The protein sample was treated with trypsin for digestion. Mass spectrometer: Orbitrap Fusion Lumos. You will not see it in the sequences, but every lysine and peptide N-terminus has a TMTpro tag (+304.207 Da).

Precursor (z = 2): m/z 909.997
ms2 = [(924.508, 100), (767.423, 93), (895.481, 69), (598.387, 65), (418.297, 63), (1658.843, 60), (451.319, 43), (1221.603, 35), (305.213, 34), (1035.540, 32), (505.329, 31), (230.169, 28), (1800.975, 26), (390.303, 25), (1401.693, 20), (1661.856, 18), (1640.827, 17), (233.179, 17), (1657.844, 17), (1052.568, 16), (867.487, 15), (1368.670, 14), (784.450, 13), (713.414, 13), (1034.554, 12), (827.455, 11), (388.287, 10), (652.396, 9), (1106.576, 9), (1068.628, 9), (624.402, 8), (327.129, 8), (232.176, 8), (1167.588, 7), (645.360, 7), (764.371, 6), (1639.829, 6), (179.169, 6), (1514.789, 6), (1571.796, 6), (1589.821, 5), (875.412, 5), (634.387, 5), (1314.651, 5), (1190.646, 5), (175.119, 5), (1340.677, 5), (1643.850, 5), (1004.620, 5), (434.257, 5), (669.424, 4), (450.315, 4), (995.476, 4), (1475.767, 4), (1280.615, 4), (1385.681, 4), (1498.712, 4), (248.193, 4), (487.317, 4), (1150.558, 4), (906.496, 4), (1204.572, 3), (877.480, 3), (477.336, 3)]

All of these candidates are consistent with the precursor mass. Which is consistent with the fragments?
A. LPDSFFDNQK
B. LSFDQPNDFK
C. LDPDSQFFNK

Best fit: B
Count the b and y ions that match: 4 for A, 17 for B and 4 for C.

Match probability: 0.99
Fragment ions:
- 305.213: cleaved tag
- 327.129: int(PND)
- 390.303: a1
- 418.297: b1
- 451.319: y1
- 477.336: a2
- 487.317: b2-H2O
- 505.329: b2
- 598.387: y2
- 624.402: a3
- 634.387: b3-H2O
- 652.396: b3
- 713.414: y3
- 767.423: b4
- 827.455: y4
- 867.487: a5
- 895.481: b5
- 906.496: y5-H2O
- 924.508: y5
- 1034.554: y6-H2O
- 1035.540: y6-NH3
- 1052.568: y6
- 1106.576: b7
- 1150.558: y7-NH3
- 1167.588: y7
- 1204.572: b8-NH3
- 1221.603: b8
- 1314.651: y8
- 1340.677: a9
- 1368.670: b9
- 1401.693: y9